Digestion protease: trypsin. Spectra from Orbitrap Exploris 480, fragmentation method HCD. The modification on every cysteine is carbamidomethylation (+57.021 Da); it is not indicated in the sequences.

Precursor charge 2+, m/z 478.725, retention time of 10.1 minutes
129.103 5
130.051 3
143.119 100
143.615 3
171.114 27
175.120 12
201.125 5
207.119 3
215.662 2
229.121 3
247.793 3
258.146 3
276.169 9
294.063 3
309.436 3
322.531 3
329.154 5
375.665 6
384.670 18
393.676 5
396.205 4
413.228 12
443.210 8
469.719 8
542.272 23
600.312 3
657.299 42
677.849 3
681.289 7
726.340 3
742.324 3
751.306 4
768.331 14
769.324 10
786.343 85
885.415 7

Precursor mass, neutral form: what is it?
The calculation (m/z − 1.00728) × 2 returns 955.435 Da.

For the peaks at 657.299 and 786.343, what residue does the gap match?
The match is glutamate (E): gap 129.044, residue mass 129.043.

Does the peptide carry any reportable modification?
No modifications to list.

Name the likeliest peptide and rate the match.
AVEDEHTR
ID confidence: 0.99
Alternative assignments: none in contention

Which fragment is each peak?
143.119 is a2; 171.114 is b2; 175.120 is y1; 201.125 is VE-CO internal; 229.121 is VE internal; 276.169 is y2; 329.154 is y5^2; 384.670 is y6-H2O^2; 393.676 is y6^2; 396.205 is y3-NH3; 413.228 is y3; 443.210 is y7^2; 469.719 is prec-H2O^2; 542.272 is y4; 657.299 is y5; 681.289 is b6; 768.331 is y6-H2O; 769.324 is y6-NH3; 786.343 is y6; 885.415 is y7

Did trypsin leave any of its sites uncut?
None were missed.

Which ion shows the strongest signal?
m/z: 143.119 | Ion: a2 | Description: the first 2 residues (AV), charge 1+, minus CO

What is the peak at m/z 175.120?
Peak m/z 175.120 -> y1: the last residue (R), charge 1+.

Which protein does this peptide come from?
Talin-1 isoform X1 (LOC113499982, A0A7E5W6Y1), residues 2736 to 2743.